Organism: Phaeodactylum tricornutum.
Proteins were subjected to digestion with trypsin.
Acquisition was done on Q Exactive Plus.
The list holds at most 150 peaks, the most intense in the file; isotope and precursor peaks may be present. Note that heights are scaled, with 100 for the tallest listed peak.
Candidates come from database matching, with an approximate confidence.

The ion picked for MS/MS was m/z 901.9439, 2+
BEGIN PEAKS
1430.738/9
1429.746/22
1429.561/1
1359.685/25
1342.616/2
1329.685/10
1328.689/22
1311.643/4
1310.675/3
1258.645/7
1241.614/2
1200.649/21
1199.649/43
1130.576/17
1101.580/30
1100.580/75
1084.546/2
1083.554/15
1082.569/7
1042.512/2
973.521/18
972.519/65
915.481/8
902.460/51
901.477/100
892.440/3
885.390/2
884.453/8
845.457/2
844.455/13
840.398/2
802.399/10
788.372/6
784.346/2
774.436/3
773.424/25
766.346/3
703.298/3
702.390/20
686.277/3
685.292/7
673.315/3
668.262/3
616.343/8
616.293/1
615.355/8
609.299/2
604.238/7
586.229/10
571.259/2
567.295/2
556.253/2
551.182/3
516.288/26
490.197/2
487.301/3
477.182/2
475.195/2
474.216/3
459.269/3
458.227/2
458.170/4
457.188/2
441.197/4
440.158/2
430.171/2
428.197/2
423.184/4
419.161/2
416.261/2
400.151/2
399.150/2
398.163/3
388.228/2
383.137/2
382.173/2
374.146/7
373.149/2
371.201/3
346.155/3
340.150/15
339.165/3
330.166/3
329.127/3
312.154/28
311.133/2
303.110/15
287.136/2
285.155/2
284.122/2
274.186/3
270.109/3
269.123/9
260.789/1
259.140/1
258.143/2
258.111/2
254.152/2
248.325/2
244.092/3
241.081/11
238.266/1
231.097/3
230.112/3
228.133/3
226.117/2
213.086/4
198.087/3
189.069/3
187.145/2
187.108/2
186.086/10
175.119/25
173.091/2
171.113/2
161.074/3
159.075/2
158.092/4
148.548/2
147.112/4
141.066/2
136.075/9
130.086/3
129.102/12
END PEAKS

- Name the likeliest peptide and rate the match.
    GMNATEVQAGAASVGANVR 0.99

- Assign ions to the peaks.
  141.07 internal AS-H2O, 158.09 y1-NH3, 159.08 internal AS, 161.07 a2, 173.09 internal AT, 175.12 y1, 186.09 internal NA, 187.11 internal SV, 189.07 b2, 213.09 internal TE-H2O, 228.13 internal VQ, 230.11 internal AAS, 231.10 internal TE, 258.14 internal ASV, 269.12 internal NAT-H2O, 274.19 y2, 285.16 internal ANV, 287.14 internal NAT, 303.11 b3, 312.15 internal TEV-H2O, 330.17 internal TEV, 346.16 a4, 371.20 y3-NH3, 374.15 b4, 388.23 y3, 457.19 b5-H2O, 458.17 b5-NH3, 459.27 y4, 475.20 b5, 516.29 y5, 586.23 b6-H2O, 604.24 b6, 615.36 y6, 685.29 b7-H2O, 686.28 b7-NH3, 702.39 y7, 703.30 b7, 773.42 y8, 844.46 y9, 845.46 y9 iso1, 884.45 y10-NH3, 972.52 y11, 973.52 y11 iso1, 1082.57 y12-H2O, 1083.55 y12-NH3, 1100.58 y12, 1101.58 y12 iso1, 1199.65 y13, 1200.65 y13 iso1, 1310.68 y14-H2O, 1311.64 y14-NH3, 1328.69 y14, 1329.69 y14 iso1, 1429.75 y15, 1430.74 y15 iso1

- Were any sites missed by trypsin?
  It has none.